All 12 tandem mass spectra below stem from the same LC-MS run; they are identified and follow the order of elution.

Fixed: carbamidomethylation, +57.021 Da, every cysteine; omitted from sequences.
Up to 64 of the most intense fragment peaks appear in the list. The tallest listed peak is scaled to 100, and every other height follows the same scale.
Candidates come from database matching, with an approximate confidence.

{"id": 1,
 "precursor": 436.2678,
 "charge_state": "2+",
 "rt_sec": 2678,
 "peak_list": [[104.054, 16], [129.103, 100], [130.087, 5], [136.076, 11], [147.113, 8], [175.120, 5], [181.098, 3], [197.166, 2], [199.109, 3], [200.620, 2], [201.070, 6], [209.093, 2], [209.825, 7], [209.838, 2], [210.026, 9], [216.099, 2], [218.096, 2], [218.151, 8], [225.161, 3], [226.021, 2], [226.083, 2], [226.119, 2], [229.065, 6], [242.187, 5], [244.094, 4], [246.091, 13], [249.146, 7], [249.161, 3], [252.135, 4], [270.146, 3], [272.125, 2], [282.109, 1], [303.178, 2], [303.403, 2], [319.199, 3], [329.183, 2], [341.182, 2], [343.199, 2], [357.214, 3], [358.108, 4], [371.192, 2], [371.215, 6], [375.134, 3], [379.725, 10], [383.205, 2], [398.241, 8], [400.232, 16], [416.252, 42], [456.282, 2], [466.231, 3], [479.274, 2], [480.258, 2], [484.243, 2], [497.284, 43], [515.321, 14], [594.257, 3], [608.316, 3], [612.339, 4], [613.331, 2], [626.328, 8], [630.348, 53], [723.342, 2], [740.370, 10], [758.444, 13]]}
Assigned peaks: y1 = 147.113; y2 = 218.151; y3 = 319.199; y4 = 416.252; y5 = 515.321; y6 = 630.348; y7 = 758.444; y7++ = 379.725; b2 = 242.187; b3 = 357.214; b4 = 456.282; y1-H2O = 129.103; y1-NH3 = 130.087; y4-H2O = 398.241; y5-H2O++ = 249.161; y6-H2O = 612.339; y7-NH3++ = 371.215; b2-NH3 = 225.161; internal PTA-H2O = 252.135; internal PTA = 270.146; internal KDV = 343.199
Peptide candidates:
1) LKDVPTAK (high)
Theoretical neutral mass: 870.5175 Da
Order taken from the database: none

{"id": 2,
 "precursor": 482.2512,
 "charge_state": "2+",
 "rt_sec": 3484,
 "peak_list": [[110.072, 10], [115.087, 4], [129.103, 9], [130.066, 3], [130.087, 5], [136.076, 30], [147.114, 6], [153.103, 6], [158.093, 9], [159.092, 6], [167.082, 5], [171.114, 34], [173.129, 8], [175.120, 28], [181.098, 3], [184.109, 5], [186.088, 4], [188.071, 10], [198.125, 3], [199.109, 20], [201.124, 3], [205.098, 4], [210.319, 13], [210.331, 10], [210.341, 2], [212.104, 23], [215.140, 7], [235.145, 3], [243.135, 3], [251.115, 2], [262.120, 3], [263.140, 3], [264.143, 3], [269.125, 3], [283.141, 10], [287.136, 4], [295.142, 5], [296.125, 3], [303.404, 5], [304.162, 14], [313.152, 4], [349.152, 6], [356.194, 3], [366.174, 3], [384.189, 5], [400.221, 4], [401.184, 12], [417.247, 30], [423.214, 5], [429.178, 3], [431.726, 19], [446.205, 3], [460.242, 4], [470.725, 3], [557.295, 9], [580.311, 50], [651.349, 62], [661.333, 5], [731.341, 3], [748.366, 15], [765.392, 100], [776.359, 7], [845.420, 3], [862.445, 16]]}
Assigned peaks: y1 = 175.120; y2 = 304.162; y3 = 417.247; y4 = 580.311; y5 = 651.349; y6 = 765.392; y7 = 862.445; y7++ = 431.726; b2 = 199.109; b3 = 313.152; b4 = 384.189; y1-NH3 = 158.093; y2-NH3 = 287.136; y3-NH3 = 400.221; y6-NH3 = 748.366; y7-NH3 = 845.420; y7-NH3++ = 423.214; b2-H2O = 181.098; b3-H2O = 295.142; b3-NH3 = 296.125; b4-H2O = 366.174; a2 = 171.114; a4 = 356.194; internal PN-CO = 184.109; internal NA = 186.088; internal PN = 212.104; internal IE-CO = 215.140; internal IE = 243.135; internal PNA = 283.141; internal NAY = 349.152; internal PNAY = 446.205; imm(Y) = 136.076
Peptide candidates:
1) TPNAYIER (high)
Theoretical neutral mass: 962.4821 Da
Order taken from the database: none

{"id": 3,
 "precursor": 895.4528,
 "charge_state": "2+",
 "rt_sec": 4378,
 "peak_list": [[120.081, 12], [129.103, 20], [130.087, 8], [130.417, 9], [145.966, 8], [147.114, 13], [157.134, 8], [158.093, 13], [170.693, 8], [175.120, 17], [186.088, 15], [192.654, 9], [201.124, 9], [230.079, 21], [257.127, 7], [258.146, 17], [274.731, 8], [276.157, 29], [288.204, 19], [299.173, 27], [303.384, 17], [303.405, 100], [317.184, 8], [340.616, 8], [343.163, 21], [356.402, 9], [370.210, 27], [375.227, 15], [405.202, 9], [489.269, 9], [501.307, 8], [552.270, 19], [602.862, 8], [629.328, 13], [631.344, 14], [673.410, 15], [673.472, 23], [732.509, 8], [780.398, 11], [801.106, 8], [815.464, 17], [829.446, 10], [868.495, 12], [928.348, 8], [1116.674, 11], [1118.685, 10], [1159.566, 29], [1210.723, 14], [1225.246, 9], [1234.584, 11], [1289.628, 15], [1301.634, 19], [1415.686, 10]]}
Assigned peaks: y1 = 147.114; y2 = 276.157; y3 = 375.227; y4 = 489.269; y6 = 631.344; b5 = 629.328; b7 = 829.446; b10 = 1159.566; b12 = 1301.634; b13 = 1415.686; y1-H2O = 129.103; y1-NH3 = 130.087; y2-H2O = 258.146; internal AAN = 257.127; internal NVE = 343.163
Peptide candidates:
1) RLTEESLNTDAANVEK (fairly high)
Theoretical neutral mass: 1788.8854 Da
Order taken from the database: R1-E5, S6-L7, N8-D10

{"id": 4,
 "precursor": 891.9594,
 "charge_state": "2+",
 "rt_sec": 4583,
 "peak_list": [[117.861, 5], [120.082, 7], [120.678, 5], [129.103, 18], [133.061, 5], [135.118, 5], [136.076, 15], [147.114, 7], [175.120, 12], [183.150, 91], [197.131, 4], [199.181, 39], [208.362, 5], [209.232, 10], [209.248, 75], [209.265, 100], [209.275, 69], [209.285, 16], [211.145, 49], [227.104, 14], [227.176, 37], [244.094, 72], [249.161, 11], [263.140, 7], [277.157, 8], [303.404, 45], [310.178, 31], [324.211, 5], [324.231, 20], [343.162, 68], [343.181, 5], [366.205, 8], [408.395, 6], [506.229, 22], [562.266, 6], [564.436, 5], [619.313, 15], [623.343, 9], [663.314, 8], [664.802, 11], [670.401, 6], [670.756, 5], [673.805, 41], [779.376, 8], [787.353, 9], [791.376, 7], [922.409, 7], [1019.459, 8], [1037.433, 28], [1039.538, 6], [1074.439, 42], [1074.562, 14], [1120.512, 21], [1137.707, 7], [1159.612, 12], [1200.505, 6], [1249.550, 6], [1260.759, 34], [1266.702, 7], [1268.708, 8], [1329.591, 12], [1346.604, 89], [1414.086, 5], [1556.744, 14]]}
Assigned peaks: y1 = 147.114; y2 = 310.178; y4 = 562.266; y5 = 663.314; y6 = 791.376; y8 = 1019.459; y9 = 1120.512; y10 = 1249.550; y11 = 1346.604; y11++ = 673.805; y13 = 1556.744; b2 = 227.176; b3 = 324.231; y1-H2O = 129.103; y11-H2O++ = 664.802; a2 = 199.181; imm(Y) = 136.076
Peptide candidates:
1) IIPIPETNNQTHDYK (high)
Theoretical neutral mass: 1781.8948 Da
Order taken from the database: H12-D13

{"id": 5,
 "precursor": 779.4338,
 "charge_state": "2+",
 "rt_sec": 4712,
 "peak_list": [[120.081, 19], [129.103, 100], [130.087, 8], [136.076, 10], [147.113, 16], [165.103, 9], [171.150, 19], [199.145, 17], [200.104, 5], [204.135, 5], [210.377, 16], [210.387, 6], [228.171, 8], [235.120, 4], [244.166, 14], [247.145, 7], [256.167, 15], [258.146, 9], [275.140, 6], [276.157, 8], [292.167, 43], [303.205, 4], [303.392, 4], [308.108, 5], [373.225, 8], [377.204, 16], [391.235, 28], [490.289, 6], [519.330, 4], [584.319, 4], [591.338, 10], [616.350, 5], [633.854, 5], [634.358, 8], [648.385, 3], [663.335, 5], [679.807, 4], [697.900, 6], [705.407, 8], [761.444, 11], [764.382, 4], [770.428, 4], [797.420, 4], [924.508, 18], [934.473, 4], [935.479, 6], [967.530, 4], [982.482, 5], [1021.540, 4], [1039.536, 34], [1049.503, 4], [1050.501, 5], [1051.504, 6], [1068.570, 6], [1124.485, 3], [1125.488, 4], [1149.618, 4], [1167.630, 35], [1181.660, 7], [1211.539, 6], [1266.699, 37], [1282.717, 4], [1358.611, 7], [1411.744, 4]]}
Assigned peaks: y1 = 147.113; y2 = 276.157; y3 = 377.204; y4 = 490.289; y5 = 591.338; y7 = 761.444; y8 = 924.508; y9 = 1039.536; y10 = 1167.630; y10++ = 584.319; y11 = 1266.699; y11++ = 633.854; y12++ = 697.900; b2 = 292.167; b3 = 391.235; b4 = 519.330; b5 = 634.358; b6 = 797.420; b8 = 967.530; b9 = 1068.570; b10 = 1181.660; b11 = 1282.717; b12 = 1411.744; y1-H2O = 129.103; y1-NH3 = 130.087; y2-H2O = 258.146; y10-H2O = 1149.618; b2-NH3 = 275.140; b3-H2O = 373.225; b5-H2O = 616.350; prec-H2O++ = 770.428; internal KV = 228.171; imm(Y) = 136.076
Peptide candidates:
1) YKVKDYGLTLTEK (high)
Theoretical neutral mass: 1556.8450 Da
Order taken from the database: G7-L8
Probable second peptide in the scan: VVFCDGGDGPLGHPK (2+), giving b2 = 199.145; y2 = 244.166; y6 = 648.385; y7 = 705.407; y10 = 934.473; y11 = 1049.503

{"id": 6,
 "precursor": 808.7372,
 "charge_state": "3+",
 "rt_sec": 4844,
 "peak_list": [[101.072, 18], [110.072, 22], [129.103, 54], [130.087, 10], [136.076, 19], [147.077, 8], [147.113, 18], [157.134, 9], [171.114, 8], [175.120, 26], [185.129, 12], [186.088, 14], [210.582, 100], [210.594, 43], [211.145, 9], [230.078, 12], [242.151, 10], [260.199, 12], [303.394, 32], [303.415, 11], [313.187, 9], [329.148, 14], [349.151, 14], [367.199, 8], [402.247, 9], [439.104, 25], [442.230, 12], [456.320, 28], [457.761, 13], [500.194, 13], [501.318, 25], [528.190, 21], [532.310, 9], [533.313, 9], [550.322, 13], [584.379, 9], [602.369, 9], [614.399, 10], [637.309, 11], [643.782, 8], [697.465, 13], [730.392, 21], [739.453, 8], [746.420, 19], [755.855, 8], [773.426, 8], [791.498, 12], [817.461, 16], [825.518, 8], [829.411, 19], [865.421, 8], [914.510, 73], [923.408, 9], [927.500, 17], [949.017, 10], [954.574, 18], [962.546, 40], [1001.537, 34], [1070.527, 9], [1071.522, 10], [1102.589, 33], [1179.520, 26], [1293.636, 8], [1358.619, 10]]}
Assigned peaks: y1 = 175.120; y5 = 501.318; y6 = 602.369; y8 = 746.420; y9 = 817.461; y10 = 914.510; y10++ = 457.761; y11 = 1001.537; y12 = 1102.589; y20++ = 949.017; b5 = 528.190; b9 = 923.408; b15++ = 755.855; a5 = 500.194; imm(Q) = 101.072; imm(H) = 110.072
Peptide candidates:
1) DSGMHPGQLKDGVTSPAGSTAAALR (fairly high)
Theoretical neutral mass: 2423.1863 Da
Order taken from the database: D1-H5, P6-L9, K10-V13, G18-S19, A21-L24

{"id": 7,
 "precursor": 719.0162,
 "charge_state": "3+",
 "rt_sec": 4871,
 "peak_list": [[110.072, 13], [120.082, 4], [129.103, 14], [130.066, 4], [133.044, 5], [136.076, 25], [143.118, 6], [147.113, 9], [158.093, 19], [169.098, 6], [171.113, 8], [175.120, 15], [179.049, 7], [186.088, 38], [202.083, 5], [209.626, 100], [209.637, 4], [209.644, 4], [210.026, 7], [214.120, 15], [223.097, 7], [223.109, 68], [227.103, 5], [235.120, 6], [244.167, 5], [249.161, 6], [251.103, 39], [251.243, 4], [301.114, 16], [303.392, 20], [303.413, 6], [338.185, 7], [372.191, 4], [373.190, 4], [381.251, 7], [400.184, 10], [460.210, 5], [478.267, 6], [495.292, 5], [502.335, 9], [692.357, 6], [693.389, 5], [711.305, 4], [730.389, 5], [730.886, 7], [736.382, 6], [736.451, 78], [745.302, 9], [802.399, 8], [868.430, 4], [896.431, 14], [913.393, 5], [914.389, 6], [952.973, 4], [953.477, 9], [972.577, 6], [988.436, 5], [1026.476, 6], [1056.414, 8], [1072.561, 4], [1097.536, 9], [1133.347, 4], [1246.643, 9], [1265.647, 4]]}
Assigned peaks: y1 = 175.120; y4 = 502.335; y6 = 736.451; y8 = 972.577; y10 = 1246.643; y11++ = 692.357; y13++ = 802.399; y15++ = 896.431; y16++ = 952.973; b2 = 251.103; y1-NH3 = 158.093; a2 = 223.109; internal IG-CO = 143.118; internal IG = 171.113; internal PH = 235.120; imm(H) = 110.072; imm(C(cam)) = 133.044; imm(Y) = 136.076; y16++ isotope = 953.477
Peptide candidates:
1) SYIGMGYHNCHVPHTIIR (high)
Theoretical neutral mass: 2154.0251 Da
Order taken from the database: S1-Y2, G4-M5, G6-Y7, N9-C10, H11-V12, P13-H14, T15-I17

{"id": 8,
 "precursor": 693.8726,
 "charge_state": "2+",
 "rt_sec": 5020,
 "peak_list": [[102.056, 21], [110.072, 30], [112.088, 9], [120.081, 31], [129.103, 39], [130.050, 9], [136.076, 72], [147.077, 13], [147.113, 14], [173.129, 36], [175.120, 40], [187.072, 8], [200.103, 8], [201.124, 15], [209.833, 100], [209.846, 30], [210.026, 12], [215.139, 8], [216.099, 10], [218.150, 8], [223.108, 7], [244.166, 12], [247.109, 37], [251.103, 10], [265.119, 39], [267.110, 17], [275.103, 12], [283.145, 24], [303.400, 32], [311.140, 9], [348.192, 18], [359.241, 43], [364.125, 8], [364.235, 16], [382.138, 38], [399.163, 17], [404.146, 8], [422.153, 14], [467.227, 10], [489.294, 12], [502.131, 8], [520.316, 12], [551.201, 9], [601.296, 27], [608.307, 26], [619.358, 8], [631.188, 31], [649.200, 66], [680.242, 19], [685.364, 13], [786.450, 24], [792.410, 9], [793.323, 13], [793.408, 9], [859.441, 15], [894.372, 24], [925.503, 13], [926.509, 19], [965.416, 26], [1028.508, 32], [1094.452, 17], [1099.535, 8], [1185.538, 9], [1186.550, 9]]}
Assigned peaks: y1 = 175.120; y3 = 359.241; y7 = 786.450; b5 = 601.296; b9 = 1028.508; b10 = 1099.535; prec-NH3++ = 685.364; imm(E) = 102.056; imm(R-NH3) = 112.088
Peptide candidates:
1) RVTEDALQDALR (fairly high)
Theoretical neutral mass: 1385.7263 Da
Order taken from the database: R1-D5, A6-D9

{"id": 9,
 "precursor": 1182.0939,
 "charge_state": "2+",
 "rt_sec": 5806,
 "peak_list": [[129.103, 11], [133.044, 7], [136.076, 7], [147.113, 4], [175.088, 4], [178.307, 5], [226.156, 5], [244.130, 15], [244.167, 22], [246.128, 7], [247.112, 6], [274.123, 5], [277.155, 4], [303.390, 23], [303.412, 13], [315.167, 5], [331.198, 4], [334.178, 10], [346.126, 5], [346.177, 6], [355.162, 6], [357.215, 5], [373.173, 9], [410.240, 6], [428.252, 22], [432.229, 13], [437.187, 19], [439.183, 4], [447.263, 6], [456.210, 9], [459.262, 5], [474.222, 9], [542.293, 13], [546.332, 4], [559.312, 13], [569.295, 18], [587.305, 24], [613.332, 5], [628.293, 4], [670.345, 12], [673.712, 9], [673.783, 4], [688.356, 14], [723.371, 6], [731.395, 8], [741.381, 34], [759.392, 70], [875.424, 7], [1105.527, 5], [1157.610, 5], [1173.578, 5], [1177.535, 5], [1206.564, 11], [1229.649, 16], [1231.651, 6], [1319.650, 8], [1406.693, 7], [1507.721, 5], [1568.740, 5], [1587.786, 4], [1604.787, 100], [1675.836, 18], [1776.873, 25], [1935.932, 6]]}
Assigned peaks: y1 = 147.113; y2 = 244.167; y3 = 331.198; y4 = 428.252; y5 = 542.293; y6 = 613.332; y8 = 875.424; y10 = 1105.527; y11 = 1206.564; y12 = 1319.650; y13 = 1406.693; y14 = 1507.721; y15 = 1604.787; y16 = 1675.836; y17 = 1776.873; b2 = 244.130; b3 = 373.173; b4 = 474.222; b5 = 587.305; b6 = 688.356; b7 = 759.392; b11 = 1157.610; b18 = 1935.932; y1-H2O = 129.103; y2-H2O = 226.156; y4-H2O = 410.240; b3-H2O = 355.162; b4-H2O = 456.210; b5-H2O = 569.295; b6-H2O = 670.345; b7-H2O = 741.381; a5 = 559.312; a7 = 731.395; prec-NH3++ = 1173.578; internal DET = 346.126
Peptide candidates:
1) KDETITAPTSLTTEDFANPSPK (high)
Theoretical neutral mass: 2362.1540 Da
Order taken from the database: K1-D2, T13-E14, D15-F16

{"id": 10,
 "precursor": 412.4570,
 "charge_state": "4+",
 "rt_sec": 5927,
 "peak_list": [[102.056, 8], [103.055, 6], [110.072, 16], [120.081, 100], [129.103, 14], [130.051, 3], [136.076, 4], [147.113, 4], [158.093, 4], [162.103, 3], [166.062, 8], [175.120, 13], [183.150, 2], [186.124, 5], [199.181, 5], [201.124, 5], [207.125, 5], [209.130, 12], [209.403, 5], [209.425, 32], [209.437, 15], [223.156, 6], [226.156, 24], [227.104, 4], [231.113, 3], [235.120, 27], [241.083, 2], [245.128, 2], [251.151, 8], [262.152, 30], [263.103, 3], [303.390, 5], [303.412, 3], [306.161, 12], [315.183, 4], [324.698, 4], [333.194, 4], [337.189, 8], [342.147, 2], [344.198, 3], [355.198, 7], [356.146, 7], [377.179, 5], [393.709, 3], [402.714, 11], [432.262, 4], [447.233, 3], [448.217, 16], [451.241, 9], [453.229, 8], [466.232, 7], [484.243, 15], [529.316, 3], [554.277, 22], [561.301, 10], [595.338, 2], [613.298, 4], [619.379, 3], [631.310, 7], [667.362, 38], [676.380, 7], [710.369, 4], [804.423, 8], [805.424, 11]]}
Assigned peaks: y1 = 175.120; y2 = 306.161; y3 = 453.229; y4 = 554.277; y5 = 667.362; y6 = 804.423; y6++ = 402.714; y7++ = 451.241; b2 = 226.156; b3 = 355.198; b4 = 484.243; b5 = 631.310; y1-NH3 = 158.093; y6-H2O++ = 393.709; b2-NH3 = 209.130; b3-H2O = 337.189; b4-H2O = 466.232; b5-H2O = 613.298; internal PH-CO = 207.125; internal HL-CO = 223.156; internal PE = 227.104; internal PH = 235.120; internal HL = 251.151; internal FD = 263.103; internal PEE = 356.146; imm(E) = 102.056; imm(H) = 110.072; imm(F) = 120.081
Peptide candidates:
1) KPEEFDPHLTFMR (high)
Theoretical neutral mass: 1645.7923 Da
Order taken from the database: K1-P2

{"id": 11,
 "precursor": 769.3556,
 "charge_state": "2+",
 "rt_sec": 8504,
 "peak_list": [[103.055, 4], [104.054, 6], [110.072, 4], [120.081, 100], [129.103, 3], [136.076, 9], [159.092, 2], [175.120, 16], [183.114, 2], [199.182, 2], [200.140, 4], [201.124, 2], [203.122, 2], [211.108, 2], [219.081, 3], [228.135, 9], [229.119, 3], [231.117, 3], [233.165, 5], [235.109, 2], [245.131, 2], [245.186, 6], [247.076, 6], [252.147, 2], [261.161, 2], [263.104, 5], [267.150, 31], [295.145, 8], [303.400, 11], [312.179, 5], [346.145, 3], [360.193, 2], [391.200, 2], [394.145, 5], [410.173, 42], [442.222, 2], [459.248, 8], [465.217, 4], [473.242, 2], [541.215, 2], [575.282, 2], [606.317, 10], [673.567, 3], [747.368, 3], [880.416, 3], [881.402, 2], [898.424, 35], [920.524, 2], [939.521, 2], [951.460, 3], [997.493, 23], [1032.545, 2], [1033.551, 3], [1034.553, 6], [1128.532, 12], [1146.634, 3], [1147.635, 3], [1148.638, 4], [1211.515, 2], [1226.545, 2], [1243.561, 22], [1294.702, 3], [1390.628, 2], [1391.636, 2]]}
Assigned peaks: y1 = 175.120; y2 = 312.179; y3 = 459.248; y4 = 606.317; y6 = 898.424; y7 = 997.493; y8 = 1128.532; y9 = 1243.561; y10 = 1390.628; b2 = 295.145; b3 = 410.173; b4 = 541.215; y3-NH3 = 442.222; y6-H2O = 880.416; y6-NH3 = 881.402; a2 = 267.150; internal VE-CO = 201.124; internal MV-CO = 203.122; internal VE-H2O = 211.108; internal DM-CO = 219.081; internal VE = 229.119; internal MV = 231.117; internal FD-CO = 235.109; internal DM = 247.076; internal FD = 263.104; internal DMV = 346.145; internal FDM = 394.145; imm(M) = 104.054; imm(H) = 110.072; imm(F) = 120.081; imm(Y) = 136.076; y10 isotope = 1391.636
Peptide candidates:
1) FFDMVEYFFHR (high)
Theoretical neutral mass: 1536.6860 Da
Order taken from the database: E6-Y7

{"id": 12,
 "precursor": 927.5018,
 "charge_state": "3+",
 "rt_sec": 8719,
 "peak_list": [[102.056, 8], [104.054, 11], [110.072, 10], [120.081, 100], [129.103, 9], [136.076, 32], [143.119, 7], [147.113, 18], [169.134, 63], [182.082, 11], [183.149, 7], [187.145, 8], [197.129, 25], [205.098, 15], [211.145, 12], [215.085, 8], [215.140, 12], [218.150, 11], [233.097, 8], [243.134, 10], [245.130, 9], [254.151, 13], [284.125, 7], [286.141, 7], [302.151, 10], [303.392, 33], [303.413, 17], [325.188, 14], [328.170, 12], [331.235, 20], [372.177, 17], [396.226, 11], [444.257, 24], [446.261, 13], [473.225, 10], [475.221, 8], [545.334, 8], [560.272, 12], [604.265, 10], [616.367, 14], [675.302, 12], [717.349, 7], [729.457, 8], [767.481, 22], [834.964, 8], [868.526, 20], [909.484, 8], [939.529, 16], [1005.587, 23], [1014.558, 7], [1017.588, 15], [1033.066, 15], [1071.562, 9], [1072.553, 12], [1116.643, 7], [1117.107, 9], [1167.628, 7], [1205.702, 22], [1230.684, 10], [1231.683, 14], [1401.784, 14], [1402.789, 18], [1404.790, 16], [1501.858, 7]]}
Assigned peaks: y4 = 444.257; y7 = 767.481; y8 = 868.526; y9 = 1005.587; y11 = 1205.702; y17++ = 939.529; b2 = 233.097; b4 = 475.221; b5 = 604.265; b6 = 717.349; b2-H2O = 215.085; b3-H2O = 328.170; a2 = 205.098; internal LEE = 372.177; internal TLEE = 473.225; internal PLADY = 560.272; imm(E) = 102.056; imm(M) = 104.054; imm(H) = 110.072; imm(Y) = 136.076
Peptide candidates:
1) MTLEEIWPLADYITVHTPLIPATR (fairly high)
Theoretical neutral mass: 2779.4619 Da
Order taken from the database: M1-T2, L3-E4, P8-I13, T14-V15, P18-I20, P21-R24

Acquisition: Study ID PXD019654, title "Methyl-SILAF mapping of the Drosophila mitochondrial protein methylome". Organism: Drosophila melanogaster. The study maps mitochondrial protein methylation in Drosophila larvae using stable isotope labelling of amino acids in flies (methyl-SILAF) on holidic food. These runs appear to test whether folate species contribute methyl groups to proteins: larvae were fed heavy-labelled serine and total lysates were compared with a background run. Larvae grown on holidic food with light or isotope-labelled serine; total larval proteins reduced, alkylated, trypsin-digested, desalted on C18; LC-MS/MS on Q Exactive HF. The proteins were cleaved with trypsin. Fragmentation type: HCD.